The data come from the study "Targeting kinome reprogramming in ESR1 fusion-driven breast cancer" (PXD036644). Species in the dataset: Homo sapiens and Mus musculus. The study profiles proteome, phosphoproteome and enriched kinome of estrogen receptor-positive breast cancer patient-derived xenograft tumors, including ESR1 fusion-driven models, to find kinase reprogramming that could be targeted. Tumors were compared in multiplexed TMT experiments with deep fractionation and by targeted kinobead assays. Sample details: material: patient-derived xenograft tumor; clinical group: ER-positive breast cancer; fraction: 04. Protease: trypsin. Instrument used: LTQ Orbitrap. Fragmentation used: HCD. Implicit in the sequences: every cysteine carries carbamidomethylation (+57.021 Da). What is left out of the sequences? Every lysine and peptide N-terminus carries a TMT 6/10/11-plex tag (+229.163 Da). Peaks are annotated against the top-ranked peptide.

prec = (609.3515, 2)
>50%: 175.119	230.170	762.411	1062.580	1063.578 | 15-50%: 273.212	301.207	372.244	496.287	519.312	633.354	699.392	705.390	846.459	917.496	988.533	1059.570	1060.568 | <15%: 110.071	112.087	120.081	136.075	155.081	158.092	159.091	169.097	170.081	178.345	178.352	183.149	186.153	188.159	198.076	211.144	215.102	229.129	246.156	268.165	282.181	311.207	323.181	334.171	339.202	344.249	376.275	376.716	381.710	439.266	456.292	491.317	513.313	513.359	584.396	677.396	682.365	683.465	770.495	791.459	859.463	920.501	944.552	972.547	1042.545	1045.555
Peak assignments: 175.119 [y1 +R] | 246.156 [y2 +A] | 456.292 [y4 +PL] | 513.313 [y5 +G] | 699.392 [y6 +W] | 846.459 [y7 +F] | 917.496 [y8 +A] | 301.207 [b1 +A] | 372.244 [b2 +A] | 519.312 [b3 +F] | 705.390 [b4 +W] | 762.411 [b5 +G] | 859.463 [b6 +P] | 972.547 [b7 +L] | 158.092 [y1-NH3] | 229.129 [y2-NH3] | 439.266 [y4-NH3] | 496.287 [y5-NH3] | 682.365 [y6-NH3] | 273.212 [a1] | 344.249 [a2] | 491.317 [a3] | 677.396 [a4] | 944.552 [a7] | 155.081 [int GP] | 183.149 [int PL-CO] | 211.144 [int PL] | 268.165 [int GPL] | 282.181 [int PLA] | 339.202 [int GPLA] | 112.087 [Imm-R-NH3] | 120.081 [Imm-F] | 159.091 [Imm-W] | 230.170 [intact tag]
Ranking: {"AAFWGPLAR": "99%"}
Calculated mass: 1216.6920 Da
Matched intensity: 64%
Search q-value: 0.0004
Cleavage: one end was not made by the enzyme